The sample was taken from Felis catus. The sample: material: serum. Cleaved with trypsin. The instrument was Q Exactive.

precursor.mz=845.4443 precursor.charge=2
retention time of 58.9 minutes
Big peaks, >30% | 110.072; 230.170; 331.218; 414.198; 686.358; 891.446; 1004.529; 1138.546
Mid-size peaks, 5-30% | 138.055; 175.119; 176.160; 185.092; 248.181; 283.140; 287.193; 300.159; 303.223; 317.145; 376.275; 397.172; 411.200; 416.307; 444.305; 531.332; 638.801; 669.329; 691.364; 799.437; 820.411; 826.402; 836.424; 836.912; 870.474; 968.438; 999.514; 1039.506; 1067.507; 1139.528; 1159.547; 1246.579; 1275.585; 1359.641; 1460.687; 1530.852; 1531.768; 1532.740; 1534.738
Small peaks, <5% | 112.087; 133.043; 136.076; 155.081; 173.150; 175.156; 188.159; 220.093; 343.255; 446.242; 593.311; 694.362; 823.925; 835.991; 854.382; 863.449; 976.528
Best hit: (tmt)-TISC(cam)EAIPGQQTR (prob. 99%)
Matched intensity: 51%; Bond coverage: 8 of 12; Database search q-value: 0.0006; Order not shown by the fragments: P8-T12
Peak identities: imm R-NH3 112.087, imm C(cam) 133.043, y1+ 175.119, tag ion 230.170, internal PGQ 283.140, a1+ 303.223, b1+ 331.218, internal PGQQ 411.200, a2+ 416.307, b2+ 444.305, b3+ 531.332, y6-NH3+ 669.329, y6+ 686.358, b4+ 691.364, y7+ 799.437, b5+ 820.411, precursor-H2O++ 836.424, a6+ 863.449, y8+ 870.474, b6+ 891.446, a7+ 976.528, y9+ 999.514, b7+ 1004.529, y10+ 1159.547, y11+ 1246.579